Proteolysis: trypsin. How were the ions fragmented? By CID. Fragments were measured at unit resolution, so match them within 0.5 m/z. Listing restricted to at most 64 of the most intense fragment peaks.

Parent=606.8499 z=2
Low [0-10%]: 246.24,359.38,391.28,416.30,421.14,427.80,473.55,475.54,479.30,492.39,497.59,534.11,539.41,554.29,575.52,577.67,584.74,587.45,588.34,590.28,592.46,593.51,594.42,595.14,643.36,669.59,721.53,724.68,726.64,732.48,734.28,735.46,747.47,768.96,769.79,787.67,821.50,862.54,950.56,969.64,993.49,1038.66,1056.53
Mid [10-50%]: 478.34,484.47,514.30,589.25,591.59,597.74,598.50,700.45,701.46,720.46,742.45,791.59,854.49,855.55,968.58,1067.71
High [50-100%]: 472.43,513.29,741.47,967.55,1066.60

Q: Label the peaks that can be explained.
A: y2 +VK at 246.24, y3 +L at 359.38, y4 +I at 472.43, y5 +D at 587.45, y6 +L at 700.45, b5 at 513.29, b7 +LD at 741.47, b8 +I at 854.49, b9 +L at 967.55, b9 2+ at 484.47, b10 +V at 1066.60, b9-NH3 at 950.56, b8 2+ or y8-H2O 2+ at 427.80, precursor-H2O 2+ at 597.74, y4 M+1 at 473.55, b5 M+1 at 514.30, y6 M+1 at 701.46, b7 M+1 at 742.45, b9 M+1 at 968.58, b10 M+1 at 1067.71

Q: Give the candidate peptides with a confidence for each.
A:
1. RSPGDLDILVK (99%)

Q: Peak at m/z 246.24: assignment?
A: The annotation at m/z 246.24 is y2, which stands for the last 2 residues (VK), charge 1+.

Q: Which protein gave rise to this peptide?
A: EF-hand domain-containing protein 1 (CGI_10004771, K1Q894), residues 551 to 561 (shared; other genes: 2).